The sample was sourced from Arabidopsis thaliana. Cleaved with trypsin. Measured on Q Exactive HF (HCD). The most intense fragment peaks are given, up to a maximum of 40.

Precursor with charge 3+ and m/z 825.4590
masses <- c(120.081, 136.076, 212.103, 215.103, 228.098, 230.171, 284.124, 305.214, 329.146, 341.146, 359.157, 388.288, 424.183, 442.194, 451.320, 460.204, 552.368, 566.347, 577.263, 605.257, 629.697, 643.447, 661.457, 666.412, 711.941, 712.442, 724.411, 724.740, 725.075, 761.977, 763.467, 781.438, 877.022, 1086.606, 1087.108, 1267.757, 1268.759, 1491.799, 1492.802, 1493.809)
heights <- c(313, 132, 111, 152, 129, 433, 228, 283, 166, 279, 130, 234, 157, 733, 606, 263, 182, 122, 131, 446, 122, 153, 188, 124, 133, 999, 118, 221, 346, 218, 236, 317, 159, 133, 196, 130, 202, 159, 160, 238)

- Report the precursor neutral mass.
  The value is 2473.355 Da, the product of (m/z − 1.00728) and 3.

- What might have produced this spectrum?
  #1 (+42.01)-ATSGTYVTEVPLK(+304.21)GSADK(+304.21) [firm, 99%]

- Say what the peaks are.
  451.320 (y1), 566.347 (y2), 724.411 (y4), 781.438 (y5), 712.442 (y8++), 761.977 (y9++), 877.022 (y11++), 215.103 (b2), 359.157 (b4), 460.204 (b5), 284.124 (b3-H2O), 341.146 (b4-H2O), 442.194 (b5-H2O), 605.257 (b6-H2O), 643.447 (internal PLK(+304.21)), 136.076 (immonium Y), 305.214 (tag ion)

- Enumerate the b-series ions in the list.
  b2, b4 and b5.